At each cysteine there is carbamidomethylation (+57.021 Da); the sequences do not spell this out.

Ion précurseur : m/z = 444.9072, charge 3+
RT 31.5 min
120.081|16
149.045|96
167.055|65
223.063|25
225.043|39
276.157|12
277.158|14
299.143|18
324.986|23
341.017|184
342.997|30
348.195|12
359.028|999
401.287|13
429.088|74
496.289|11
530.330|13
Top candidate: IRPECFELLR
Confidence: high, 90%
Modified residues: only the fixed ones
Intensity explained: 3%
Cleavages seen: 3 of 9
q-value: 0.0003
Protein match: Ribosomal protein S6 kinase beta-1 (RPS6KB1, P23443)
Protein positions: 86-95
Organism: Homo sapiens
Neutral mass: 1331.700 Da
Matched peaks:
120.08  imm(F)
401.29  y3
530.33  y4
496.29  b4

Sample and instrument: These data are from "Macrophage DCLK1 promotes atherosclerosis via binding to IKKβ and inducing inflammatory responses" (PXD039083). Sample species: Homo sapiens. Conditions of this sample: strain: HEK293T; material: cell lysate immunoprecipitate; genotype: Flag-DCLK1 overexpression; extract: co-immunoprecipitation. Protein cleavage by trypsin. The peptide ions were fragmented by HCD; the mass spectrometer was Q Exactive Plus.